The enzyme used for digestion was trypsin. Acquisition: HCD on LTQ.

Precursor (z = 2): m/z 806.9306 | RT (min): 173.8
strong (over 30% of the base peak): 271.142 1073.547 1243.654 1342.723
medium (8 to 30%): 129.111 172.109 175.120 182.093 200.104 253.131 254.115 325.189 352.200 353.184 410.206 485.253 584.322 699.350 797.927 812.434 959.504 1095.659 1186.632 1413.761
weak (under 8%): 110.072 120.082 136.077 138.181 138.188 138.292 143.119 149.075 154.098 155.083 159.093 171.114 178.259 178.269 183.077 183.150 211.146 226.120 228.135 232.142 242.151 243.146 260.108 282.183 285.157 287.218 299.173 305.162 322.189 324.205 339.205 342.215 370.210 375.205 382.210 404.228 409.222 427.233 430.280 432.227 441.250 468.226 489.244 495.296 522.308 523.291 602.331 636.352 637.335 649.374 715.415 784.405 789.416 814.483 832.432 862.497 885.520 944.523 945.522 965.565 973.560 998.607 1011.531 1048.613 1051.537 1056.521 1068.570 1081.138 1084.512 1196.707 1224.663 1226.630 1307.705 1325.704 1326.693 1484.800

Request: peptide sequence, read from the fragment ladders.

The neutral mass calculated from the precursor m/z 806.9306 and charge 2+ is 1611.847 Da.

Reading the y ions from the C-terminus, with water plus a proton (19.018) as the start:
y1 175.120: +156.102 = R
y2 322.189: +147.069 = F
y3 485.253: +163.064 = Y
y4 584.322: +99.069 = V
y5 699.350: +115.028 = D
y6 812.434: +113.084 = L/I
y7 959.504: +147.070 = F
y8 1073.547: +114.043 = N
y9 1186.632: +113.085 = L/I
y10 1243.654: +57.022 = G
y11 1342.723: +99.069 = V
y12 1413.761: +71.038 = A
y13 1484.800: +71.039 = A
Between the last y ion and the whole peptide (MH+): 128.05 = Q

b series read N-terminus first; origin at a proton (1.007):
b2 200.104: +199.097 = a gap consistent with A + Q
b3 271.142: +71.038 = A
b4 370.210: +99.068 = V
b5 427.233: +57.023 = G

The peptide QAAVGLNFIDVYFR is the match, with a theoretical mass of 1611.841 Da. These steps cannot tell L from I.

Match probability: 0.99
Assignments:
1243.654  y(10)
1073.547  y(8)
1342.723  y(11)
271.142  b(3)
797.927  precursor-H2O 2+
1413.761  y(12)
584.322  y(4)
959.504  y(7)
200.104  b(2)
812.434  y(6)
1186.632  y(9)
699.350  y(5)
410.206  b(5)-NH3
175.120  y(1)
253.131  b(3)-H2O
485.253  y(3)
352.200  b(4)-H2O
353.184  b(4)-NH3
172.109  a(2)
254.115  b(3)-NH3
182.093  b(2)-H2O
1226.630  y(10)-NH3
1056.521  y(8)-NH3
370.210  b(4)
322.189  y(2)
784.405  b(8)-NH3
143.119  internal-AV-CO
228.135  internal-LN
183.077  b(2)-NH3
409.222  b(5)-H2O
120.082  immonium F
1011.531  b(10)-H2O
1484.800  y(13)
285.157  internal-GLN
342.215  a(4)
1325.704  y(11)-NH3
136.077  immonium Y
242.151  internal-AAV
171.114  internal-AV
432.227  internal-GLNF
299.173  internal-AAVG
427.233  b(5)
522.308  b(6)-H2O
523.291  b(6)-NH3
243.146  a(3)
468.226  y(3)-NH3
636.352  b(7)-H2O
637.335  b(7)-NH3
305.162  y(2)-NH3
375.205  internal-LNF